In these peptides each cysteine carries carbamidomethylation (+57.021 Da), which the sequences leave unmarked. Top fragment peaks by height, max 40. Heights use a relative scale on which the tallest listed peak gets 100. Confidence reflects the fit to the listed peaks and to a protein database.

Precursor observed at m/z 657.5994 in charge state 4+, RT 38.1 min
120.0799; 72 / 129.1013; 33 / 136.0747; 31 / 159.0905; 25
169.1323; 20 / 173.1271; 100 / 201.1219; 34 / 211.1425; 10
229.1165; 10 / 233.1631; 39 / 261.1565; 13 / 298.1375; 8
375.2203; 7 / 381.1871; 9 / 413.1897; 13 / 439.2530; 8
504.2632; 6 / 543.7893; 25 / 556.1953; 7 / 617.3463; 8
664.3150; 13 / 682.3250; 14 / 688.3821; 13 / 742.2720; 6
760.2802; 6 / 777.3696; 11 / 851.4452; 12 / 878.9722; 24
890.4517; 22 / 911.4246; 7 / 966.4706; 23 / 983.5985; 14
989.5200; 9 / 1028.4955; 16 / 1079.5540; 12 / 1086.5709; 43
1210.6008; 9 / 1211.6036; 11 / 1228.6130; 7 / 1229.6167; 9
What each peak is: 777.3696 (y7); 890.4517 (y8); 989.5200 (y9); 1086.5709 (y10); 543.7893 (y10++); 201.1219 (b2); 1228.6130 (b11); 129.1013 (y1-H2O); 878.9722 (y16-H2O++); 1210.6008 (b11-H2O); 173.1271 (a2); 211.1425 (int LP); 229.1165 (int LD); 233.1631 (int FL-CO); 261.1565 (int FL); 120.0799 (imm(F)); 1211.6036 (b11-H2O M+1); 1229.6167 (b11 M+1)
Proposed sequence: TVSLVHESFLDLSLPVLDDQSGKK - 0.90
Mods: none | Molecular formula: C117H191N29O39 | Precursor error: -6.4 ppm | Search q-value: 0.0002 | Protein match: Ubiquitin carboxyl-terminal hydrolase 16 (USP16, Q9Y5T5) | Protein positions: 374-397 | Taxon: Homo sapiens | Order taken from the database: T1-V2, S3-D11, L12-L14, D18-K24

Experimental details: Taxon: Homo sapiens. The protease here was trypsin. Fragmentation technique: HCD.